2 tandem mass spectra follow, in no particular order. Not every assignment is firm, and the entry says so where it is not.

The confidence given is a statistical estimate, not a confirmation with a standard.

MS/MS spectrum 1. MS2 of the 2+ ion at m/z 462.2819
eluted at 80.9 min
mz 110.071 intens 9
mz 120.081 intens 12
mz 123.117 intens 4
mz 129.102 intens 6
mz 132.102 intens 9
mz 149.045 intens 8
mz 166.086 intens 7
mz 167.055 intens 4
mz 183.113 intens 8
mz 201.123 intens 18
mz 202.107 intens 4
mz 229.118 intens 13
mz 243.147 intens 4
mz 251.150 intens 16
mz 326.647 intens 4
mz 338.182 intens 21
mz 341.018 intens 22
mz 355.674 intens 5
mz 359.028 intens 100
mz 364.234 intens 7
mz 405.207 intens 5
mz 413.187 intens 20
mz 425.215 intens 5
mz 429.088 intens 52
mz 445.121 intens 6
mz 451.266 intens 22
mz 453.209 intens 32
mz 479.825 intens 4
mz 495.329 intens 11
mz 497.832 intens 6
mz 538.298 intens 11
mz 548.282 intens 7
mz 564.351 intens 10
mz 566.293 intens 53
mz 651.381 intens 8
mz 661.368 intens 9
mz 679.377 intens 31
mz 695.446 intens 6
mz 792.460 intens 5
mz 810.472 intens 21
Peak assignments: 132.102 is y1 +L, 495.329 is y4 +HLL, 695.446 is y6 +LS, 810.472 is y7 +D, 229.118 is b2 +LD, 566.293 is b5 +LSH, 679.377 is b6 +L, 792.460 is b7 +L, 564.351 is y5-H2O, 548.282 is b5-H2O, 661.368 is b6-H2O, 201.123 is a2, 538.298 is a5, 651.381 is a6, 338.182 is LSH internal, 364.234 is HLL internal, 451.266 is LSHL internal, 453.209 is DLSH internal, 110.071 is immonium H
Proposed sequence: LDLSHLLL
Confidence in the match: 0.45
Not ruled out: IDSIHLLL (0.40)
Different peptides fit this precursor.

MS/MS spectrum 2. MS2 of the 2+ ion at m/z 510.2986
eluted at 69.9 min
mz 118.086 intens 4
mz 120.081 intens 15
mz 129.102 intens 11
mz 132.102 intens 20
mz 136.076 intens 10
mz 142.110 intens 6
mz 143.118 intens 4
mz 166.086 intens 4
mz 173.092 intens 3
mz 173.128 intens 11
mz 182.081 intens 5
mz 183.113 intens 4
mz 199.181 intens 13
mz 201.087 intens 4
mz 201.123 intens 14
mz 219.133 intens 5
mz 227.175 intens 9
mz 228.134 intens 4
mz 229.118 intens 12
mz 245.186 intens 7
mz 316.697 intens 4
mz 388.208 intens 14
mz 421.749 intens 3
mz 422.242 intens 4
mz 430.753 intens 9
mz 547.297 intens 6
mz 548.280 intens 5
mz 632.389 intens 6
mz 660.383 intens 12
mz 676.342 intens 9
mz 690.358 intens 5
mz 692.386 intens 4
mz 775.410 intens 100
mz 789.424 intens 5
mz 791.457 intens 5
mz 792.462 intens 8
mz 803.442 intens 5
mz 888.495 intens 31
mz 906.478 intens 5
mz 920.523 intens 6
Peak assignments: 132.102 is y1 +L, 245.186 is y2 +L, 792.462 is y6, 920.523 is y7 +Q, 228.134 is b2 +VQ, 547.297 is b4 +RY, 660.383 is b5 +I, 775.410 is b6 +D, 388.208 is b6(2+), 888.495 is b7 +L, 227.175 is y2-H2O, 632.389 is a5, 201.123 is ID-CO internal, 229.118 is ID internal, 548.280 is RYID internal, 136.076 is immonium Y
Proposed sequence: VQRYIDLL
Confidence in the match: 0.80
Not ruled out: VQRYIDLI (0.20)
I/L variants: identical fragment masses.

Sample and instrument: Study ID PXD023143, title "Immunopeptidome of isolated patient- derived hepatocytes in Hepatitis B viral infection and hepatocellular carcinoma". Material from Homo sapiens was analysed. HLA-I immunoprecipitation from isolated hepatocytes; peptides eluted with 0.15% TFA, 10 kDa filtered, C18/HLB desalted; nanoLC (50 cm C18, 2 h gradient) on Orbitrap Fusion Lumos, positive mode, DDA with HCD fragmentation. Sample details: extract: HLA-I bound peptides (immunoprecipitation). The peptides went into the measurement without being digested by a protease. Measured on Orbitrap Fusion Lumos (HCD).